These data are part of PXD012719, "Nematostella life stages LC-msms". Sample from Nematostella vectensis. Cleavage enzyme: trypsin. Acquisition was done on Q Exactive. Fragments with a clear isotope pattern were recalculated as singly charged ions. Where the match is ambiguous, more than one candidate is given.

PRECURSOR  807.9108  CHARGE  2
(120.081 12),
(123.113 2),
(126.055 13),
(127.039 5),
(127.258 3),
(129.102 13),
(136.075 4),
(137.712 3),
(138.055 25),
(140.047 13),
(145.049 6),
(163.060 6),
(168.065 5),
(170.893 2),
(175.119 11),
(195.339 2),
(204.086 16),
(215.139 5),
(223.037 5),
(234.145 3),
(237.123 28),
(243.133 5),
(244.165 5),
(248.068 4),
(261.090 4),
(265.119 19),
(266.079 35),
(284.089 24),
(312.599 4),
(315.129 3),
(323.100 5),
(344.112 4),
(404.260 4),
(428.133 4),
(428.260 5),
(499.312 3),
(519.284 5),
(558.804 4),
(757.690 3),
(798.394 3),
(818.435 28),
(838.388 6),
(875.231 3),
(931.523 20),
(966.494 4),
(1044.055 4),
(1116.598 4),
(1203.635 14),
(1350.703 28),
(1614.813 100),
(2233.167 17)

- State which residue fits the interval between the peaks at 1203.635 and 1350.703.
  Difference 147.068, in line with phenylalanine (F) (residue mass 147.068).

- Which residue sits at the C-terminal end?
  That is arginine (R).

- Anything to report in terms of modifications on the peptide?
  No reportable modification.

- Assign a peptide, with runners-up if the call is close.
  - TYFSGQIAEVDKTR: near certain

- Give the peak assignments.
  120.081: immonium F | 136.075: immonium Y | 175.119: y1 | 237.123: a2 | 265.119: b2 | 404.260: y3 | 519.284: y4 | 558.804: y10++ | 818.435: y7 | 931.523: y8 | 1116.598: y10 | 1203.635: y11 | 1350.703: y12 | 1614.813: parent

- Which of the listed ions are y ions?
  y1, y3, y4, y7, y8, y10, y11 and y12.

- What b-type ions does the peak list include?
  b2.

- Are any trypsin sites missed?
  1 in total, after K12.